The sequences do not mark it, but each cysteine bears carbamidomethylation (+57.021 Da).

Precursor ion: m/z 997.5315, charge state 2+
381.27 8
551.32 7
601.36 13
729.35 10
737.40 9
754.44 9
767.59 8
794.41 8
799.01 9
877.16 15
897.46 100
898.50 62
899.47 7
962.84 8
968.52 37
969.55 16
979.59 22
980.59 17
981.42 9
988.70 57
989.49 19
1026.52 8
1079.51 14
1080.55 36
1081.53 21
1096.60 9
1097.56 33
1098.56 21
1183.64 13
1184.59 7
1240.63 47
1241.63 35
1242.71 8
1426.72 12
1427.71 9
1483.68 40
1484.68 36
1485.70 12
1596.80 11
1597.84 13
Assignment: QIGVIGWGSQAPAQAQNLR
Confidence: 99%
Formula: C87H140N28O26; Monoisotopic mass: 1993.0494 Da; Precursor error: -0.5 ppm; Explained intensity: 79%; Cleavages seen: 11 of 18; Precursor neutral mass: 1993.048 Da; Order not shown by the fragments: Q1-I2, G3-V4, P12-A13, A15-R19
Assignments:
y5 601.36
y6 729.35
y8 897.46
y9 968.52
y10 1096.60
y11 1183.64
y12 1240.63
y13 1426.72
y14 1483.68
y15 1596.80
y15(2+) 799.01
y17(2+) 877.16
b7 754.44
b10 1026.52
b11 1097.56
b4-NH3 381.27
b6-NH3 551.32
b7-NH3 737.40
b8-NH3 794.41
b11-NH3 1080.55
b11-H2O or y10-NH3 1079.51
prec-H2O(2+) 988.70
y9 M+1 969.55
b11-NH3 M+1 1081.53
b11 M+1 1098.56
y11 M+1 1184.59
y12 M+1 1241.63
y13 M+1 1427.71
y14 M+1 1484.68
y15 M+1 1597.84

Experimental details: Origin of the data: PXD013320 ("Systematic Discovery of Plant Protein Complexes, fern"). Organism(s): Ceratopteris richardii. The sample: run type: fraction series; material: frond extract; extract: native extract, size exclusion chromatography. Protease: trypsin. The peptides were measured on Orbitrap Fusion. Fragment tolerance: 0.5 m/z.